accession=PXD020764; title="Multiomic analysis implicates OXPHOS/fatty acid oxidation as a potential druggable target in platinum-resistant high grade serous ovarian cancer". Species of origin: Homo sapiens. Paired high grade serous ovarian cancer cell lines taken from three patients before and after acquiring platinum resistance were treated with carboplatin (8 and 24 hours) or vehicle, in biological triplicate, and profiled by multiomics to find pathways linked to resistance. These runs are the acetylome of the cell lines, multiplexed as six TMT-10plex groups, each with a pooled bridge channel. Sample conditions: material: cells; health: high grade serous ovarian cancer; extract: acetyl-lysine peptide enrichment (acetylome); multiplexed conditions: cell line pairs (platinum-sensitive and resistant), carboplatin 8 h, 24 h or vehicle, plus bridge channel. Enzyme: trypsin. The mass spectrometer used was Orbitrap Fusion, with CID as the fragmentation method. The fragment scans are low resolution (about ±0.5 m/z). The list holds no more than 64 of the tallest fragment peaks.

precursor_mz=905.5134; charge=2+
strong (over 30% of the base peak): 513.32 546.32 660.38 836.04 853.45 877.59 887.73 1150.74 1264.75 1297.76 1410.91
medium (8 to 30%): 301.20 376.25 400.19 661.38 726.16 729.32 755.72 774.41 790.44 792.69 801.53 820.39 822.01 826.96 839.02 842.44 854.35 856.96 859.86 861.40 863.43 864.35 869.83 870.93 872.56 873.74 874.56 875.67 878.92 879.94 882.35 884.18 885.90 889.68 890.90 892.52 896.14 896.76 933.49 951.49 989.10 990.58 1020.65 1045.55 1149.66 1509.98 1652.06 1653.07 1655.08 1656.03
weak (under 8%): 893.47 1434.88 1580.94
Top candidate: [TMT6plex]-AVLFC[Carbamidomethyl]LSEDK[Acetyl]K[TMT6plex] (0.99)
Elemental formula: C76[13C]8H138N16[15N]2O23S; Theoretical neutral mass: 1809.0112 Da; Matched intensity: 43%; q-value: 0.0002; Source protein: Cofilin-1 (CFL1, P23528); Protein positions: 35-45; Organism: Homo sapiens; Observed mass: 1809.012 Da
Assigned peaks:
301.20: b1
376.25: y1
400.19: b2
513.32: b3
546.32: y2
660.38: b4
755.72: y10++
790.44: y4
820.39: b5
877.59: y5
896.76: p-H2O++
933.49: b6
990.58: y6
1020.65: b7
1149.66: b8
1150.74: y7
1264.75: b9
1297.76: y8
1410.91: y9
1434.88: b10
1509.98: y10